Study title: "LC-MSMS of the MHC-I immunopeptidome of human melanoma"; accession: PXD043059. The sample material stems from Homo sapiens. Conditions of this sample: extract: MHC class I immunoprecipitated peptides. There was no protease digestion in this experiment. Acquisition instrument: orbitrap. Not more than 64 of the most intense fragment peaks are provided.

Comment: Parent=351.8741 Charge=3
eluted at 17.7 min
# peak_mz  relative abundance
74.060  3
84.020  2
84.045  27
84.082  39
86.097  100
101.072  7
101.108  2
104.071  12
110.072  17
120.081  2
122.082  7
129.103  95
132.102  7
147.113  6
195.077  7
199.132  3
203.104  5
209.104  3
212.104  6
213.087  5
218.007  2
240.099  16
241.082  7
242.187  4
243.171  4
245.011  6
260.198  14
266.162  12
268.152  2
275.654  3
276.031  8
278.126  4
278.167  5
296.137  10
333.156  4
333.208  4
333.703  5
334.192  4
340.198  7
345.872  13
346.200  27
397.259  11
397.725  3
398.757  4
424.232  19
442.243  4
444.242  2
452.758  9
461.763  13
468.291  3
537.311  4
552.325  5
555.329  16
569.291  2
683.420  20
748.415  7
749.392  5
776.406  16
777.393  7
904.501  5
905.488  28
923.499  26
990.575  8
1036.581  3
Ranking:
- QEIKSAHKI | firm
Modifications: none
Formula: C46H80N14O14
Theoretical neutral mass: 1052.5978 Da
Mass error: +2.5 ppm
Matched intensity: 66%
Cleavages seen: 7 of 8
From protein: C-myc promoter-binding protein (DENND4A, Q7Z401)
Species: Homo sapiens
Neutral mass: 1052.600 Da
Order not fixed by the main ion series: Q1-E2
Fragment matches: 132.102 is y1, 260.198 is y2, 397.259 is y3, 199.132 is y3²⁺, 468.291 is y4, 555.329 is y5, 278.167 is y5²⁺, 683.420 is y6, 398.757 is y7²⁺, 461.763 is b8²⁺, 242.187 is y2-H2O, 243.171 is y2-NH3, 537.311 is y5-H2O, 333.208 is y6-H2O²⁺, 333.703 is y6-NH3²⁺, 240.099 is b2-H2O, 241.082 is b2-NH3, 569.291 is b5-NH3, 776.406 is b7-H2O, 777.393 is b7-NH3, 904.501 is b8-H2O, 905.488 is b8-NH3, 452.758 is b8-H2O²⁺, 101.072 is a1, 345.872 is precursor-H2O³⁺, 346.200 is precursor-NH3³⁺, 209.104 is int. AH, 266.162 is int. HK, 278.126 is int. SAH-H2O, 296.137 is int. SAH, 424.232 is int. KSAH, 84.045 is immonium E-H2O, 84.082 is immonium K-NH3, 86.097 is immonium L/I, 101.108 is immonium K, 110.072 is immonium H